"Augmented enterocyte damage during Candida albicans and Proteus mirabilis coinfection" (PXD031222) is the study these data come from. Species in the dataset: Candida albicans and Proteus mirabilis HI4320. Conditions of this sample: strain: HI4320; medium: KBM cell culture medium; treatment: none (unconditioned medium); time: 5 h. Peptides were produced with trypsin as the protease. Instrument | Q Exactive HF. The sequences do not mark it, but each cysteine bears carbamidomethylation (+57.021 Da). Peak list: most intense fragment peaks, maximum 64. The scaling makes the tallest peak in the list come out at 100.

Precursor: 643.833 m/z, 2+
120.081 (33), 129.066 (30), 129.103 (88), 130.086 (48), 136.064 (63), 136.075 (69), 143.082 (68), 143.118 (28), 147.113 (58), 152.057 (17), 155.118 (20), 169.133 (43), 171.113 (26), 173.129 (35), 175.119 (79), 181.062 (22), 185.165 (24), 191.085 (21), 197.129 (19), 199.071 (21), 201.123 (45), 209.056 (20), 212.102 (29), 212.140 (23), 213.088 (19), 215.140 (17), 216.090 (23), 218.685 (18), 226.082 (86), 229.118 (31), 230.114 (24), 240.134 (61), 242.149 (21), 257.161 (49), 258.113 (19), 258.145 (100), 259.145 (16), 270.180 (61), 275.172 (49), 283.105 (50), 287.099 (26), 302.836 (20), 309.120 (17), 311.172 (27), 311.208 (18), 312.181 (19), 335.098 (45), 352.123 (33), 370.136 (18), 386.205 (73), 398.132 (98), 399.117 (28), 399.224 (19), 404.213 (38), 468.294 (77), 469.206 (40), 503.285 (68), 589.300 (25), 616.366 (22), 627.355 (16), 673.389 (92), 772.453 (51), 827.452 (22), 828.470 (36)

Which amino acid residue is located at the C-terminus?
The residue is lysine (K).

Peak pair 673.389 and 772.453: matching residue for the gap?
It works out to 99.064, which fits valine (V) (residue mass 99.068).

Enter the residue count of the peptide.
Peptide length = 12 residues.

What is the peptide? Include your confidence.
ENGDVVGIVEQK (0.99)

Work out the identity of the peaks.
129.103 -> y1-H2O | 130.086 -> y1-NH3 | 147.113 -> y1 | 226.082 -> b2-H2O | 257.161 -> y2-H2O | 258.145 -> y2-NH3 | 270.180 -> int. VGI | 275.172 -> y2 | 283.105 -> b3-H2O | 287.099 -> int. NGD | 386.205 -> y3-H2O | 398.132 -> b4-H2O | 399.117 -> b4-NH3 | 399.224 -> int. GIVE | 404.213 -> y3 | 503.285 -> y4 | 616.366 -> y5 | 673.389 -> y6 | 772.453 -> y7

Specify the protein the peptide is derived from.
Bifunctional protein GlmU (glmU, B4F0E9, Proteus mirabilis), residues 145 to 156.

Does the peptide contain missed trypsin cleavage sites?
The peptide contains none.